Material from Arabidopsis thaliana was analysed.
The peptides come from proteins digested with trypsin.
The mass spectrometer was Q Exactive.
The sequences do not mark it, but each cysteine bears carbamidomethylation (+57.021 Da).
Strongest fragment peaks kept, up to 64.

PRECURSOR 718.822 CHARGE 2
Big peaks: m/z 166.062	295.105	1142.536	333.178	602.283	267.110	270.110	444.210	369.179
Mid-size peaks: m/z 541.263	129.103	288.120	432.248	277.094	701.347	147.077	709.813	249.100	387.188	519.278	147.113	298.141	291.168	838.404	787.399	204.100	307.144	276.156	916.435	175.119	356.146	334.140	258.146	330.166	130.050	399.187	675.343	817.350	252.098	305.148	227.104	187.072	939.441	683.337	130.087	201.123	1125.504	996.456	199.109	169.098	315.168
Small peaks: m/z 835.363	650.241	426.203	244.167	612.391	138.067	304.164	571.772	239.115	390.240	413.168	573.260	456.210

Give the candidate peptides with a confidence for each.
{"[Formyl]-HEPEEGKPAETGQ": 0.85}

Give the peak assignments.
130.050 (y(1)-NH3) | 138.067 (a(1)) | 147.077 (y(1)) | 166.062 (b(1)) | 169.098 (internal PA) | 187.072 (y(2)-NH3) | 199.109 (internal EP-CO) | 204.100 (y(2)) | 227.104 (internal EP) | 267.110 (a(2)) | 277.094 (b(2)-H2O) | 288.120 (y(3)-NH3) | 295.105 (b(2)) | 298.141 (internal PAE) | 305.148 (y(3)) | 315.168 (internal EGK) | 356.146 (internal EPE) | 399.187 (internal PAET) | 413.168 (internal PEEG) | 444.210 (internal EEGK) | 456.210 (internal PAETG) | 541.263 (internal PEEGK) | 571.772 (y(11)²⁺) | 602.283 (y(6)) | 650.241 (b(5)) | 709.813 (precursor-H2O²⁺) | 787.399 (y(8)) | 817.350 (b(7)-H2O) | 835.363 (b(7)) | 916.435 (y(9)) | 1125.504 (y(11)-NH3) | 1142.536 (y(11))

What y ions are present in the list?
y1, y2, y3, y6, y8, y9 and y11.

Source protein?
14-3-3-like protein GF14 nu (GRF7, Q96300), residues 253 to 265.

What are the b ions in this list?
b1, b2, b5 and b7.